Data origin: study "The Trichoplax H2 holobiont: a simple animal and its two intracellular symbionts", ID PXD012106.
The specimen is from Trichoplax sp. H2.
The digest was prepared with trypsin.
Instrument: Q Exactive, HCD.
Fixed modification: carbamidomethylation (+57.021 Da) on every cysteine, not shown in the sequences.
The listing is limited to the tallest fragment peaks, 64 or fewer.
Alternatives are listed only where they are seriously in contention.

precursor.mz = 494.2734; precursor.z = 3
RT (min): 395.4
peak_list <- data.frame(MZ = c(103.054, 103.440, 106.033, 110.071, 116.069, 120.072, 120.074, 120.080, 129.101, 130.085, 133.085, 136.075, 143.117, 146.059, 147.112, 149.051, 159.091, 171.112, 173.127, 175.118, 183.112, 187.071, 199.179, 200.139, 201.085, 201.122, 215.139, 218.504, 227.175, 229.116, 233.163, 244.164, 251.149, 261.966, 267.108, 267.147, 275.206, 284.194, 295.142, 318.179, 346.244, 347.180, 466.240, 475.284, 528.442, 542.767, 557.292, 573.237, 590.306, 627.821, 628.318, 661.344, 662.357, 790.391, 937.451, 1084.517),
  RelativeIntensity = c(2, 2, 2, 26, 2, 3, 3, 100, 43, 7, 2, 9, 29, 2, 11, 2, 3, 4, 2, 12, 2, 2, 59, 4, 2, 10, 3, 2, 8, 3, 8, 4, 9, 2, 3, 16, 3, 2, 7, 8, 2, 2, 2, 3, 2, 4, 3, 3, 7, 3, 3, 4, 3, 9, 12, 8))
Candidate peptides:
#1 LIGIFFEADEAKK: high, 99%
Matched intensity: 73%
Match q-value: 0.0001
Neutral mass: 1479.798 Da
Residues whose order the peaks leave open: none
Matched peaks:
mz,ion
120.080,immonium F
129.101,y1-H2O
130.085,y1-NH3
143.117,int. IG-CO
147.112,y1
171.112,int. IG
187.071,int. AD
199.179,a2
200.139,int. AK
201.085,int. EA
227.175,b2
267.147,int. FF-CO
275.206,y2
284.194,b3
295.142,int. FF
318.179,int. GIF
346.244,y3
475.284,y4
542.767,y9(2+)
590.306,y5
627.821,y11(2+)
628.318,y11(2+)+i
661.344,y6
790.391,y7
937.451,y8
1084.517,y9